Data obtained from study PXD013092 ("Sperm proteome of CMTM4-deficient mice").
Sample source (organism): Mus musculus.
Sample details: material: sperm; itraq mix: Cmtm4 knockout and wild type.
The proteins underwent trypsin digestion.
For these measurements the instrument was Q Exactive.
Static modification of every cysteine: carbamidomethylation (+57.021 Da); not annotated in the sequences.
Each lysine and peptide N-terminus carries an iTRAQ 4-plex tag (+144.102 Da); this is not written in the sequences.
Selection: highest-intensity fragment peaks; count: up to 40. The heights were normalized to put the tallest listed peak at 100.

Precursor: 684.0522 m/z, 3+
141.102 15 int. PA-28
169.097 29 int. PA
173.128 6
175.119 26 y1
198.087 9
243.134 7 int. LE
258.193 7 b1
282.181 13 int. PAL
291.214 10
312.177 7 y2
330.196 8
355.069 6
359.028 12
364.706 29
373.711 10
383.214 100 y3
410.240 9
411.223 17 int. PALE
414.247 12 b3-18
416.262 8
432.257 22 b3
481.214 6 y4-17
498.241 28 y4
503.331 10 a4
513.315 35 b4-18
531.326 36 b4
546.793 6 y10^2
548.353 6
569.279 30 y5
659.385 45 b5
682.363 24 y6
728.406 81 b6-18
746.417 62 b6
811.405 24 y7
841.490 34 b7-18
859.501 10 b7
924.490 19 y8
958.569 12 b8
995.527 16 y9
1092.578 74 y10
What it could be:
* ISSVQSIVPALEIAN(+0.98)AHR (prob. 99%)
Modified residues: deamidation on N15 | Formula: C87[13C]3H152N25[15N]O28 | Precursor mass error: +0.4 ppm | Matched intensity: 88% | Observed mass: 2049.135 Da | Stretches of unproven order: none